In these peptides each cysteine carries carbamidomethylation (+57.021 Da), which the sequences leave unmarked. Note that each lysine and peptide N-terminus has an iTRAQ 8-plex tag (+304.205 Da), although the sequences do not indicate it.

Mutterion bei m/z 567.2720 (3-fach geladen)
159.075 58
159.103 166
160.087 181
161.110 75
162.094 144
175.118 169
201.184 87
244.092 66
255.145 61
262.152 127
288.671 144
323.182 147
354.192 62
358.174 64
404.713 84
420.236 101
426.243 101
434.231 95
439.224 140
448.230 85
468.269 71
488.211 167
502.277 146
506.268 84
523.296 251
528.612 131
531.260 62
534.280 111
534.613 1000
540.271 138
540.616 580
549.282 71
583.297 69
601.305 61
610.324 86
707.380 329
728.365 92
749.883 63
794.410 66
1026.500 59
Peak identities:
175.118 y1
255.145 y2-NH3
262.152 y5^2+
288.671 b2^2+
323.182 b3-H3PO4^2+
354.192 y7^2+
404.713 b4-H3PO4^2+
420.236 b1
426.243 y4
448.230 b5-H3PO4^2+
488.211 b5-H2O^2+
506.268 y5-NH3
523.296 y5
534.613 parent-H3PO4^3+
540.271 b7-H3PO4^2+
610.324 y6
707.380 y7
794.410 y8
1026.500 y10-H3PO4
Leading candidate: DRS[Phospho]YSPSPPGPR [98%]
Molecular formula: C63[13C]7H111N21[15N]O25P; Theoretical neutral mass: 1698.8034 Da; Mass error: -5.4 ppm; Measured neutral mass: 1698.794 Da

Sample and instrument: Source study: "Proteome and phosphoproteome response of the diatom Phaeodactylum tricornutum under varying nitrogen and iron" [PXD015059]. The sample originates from Phaeodactylum tricornutum. Recorded for this sample: material: cells; fraction: fraction 2. The data come from LTQ Orbitrap Velos.